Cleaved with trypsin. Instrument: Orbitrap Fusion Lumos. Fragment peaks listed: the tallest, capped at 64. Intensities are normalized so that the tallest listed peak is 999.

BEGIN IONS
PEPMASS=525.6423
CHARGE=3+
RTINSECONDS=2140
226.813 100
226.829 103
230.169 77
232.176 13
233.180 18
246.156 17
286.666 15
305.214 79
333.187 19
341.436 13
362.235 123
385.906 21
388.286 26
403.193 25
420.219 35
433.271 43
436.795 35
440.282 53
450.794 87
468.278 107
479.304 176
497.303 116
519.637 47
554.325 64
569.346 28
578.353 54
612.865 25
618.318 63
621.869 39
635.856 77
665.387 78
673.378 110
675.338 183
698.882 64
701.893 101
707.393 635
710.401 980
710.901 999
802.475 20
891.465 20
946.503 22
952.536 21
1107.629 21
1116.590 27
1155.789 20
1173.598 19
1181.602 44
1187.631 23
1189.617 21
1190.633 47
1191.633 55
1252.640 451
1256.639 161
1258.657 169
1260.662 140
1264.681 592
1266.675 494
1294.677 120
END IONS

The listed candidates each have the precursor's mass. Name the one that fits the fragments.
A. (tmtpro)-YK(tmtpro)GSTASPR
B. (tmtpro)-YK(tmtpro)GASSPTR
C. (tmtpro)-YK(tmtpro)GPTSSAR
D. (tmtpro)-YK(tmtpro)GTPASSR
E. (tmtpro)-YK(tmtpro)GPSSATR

The answer is C.

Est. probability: 0.99
Explained peaks: 246.156 is y2, 333.187 is y3, 420.219 is y4, 618.318 is y6, 675.338 is y7, 554.325 is y8^2, 468.278 is b1, 450.794 is b2^2, 479.304 is b3^2, 578.353 is b5^2, 621.869 is b6^2, 665.387 is b7^2, 403.193 is y4-NH3, 569.346 is b5-H2O^2, 612.865 is b6-H2O^2, 440.282 is a1, 519.637 is p-H2O^3, 305.214 is whole tag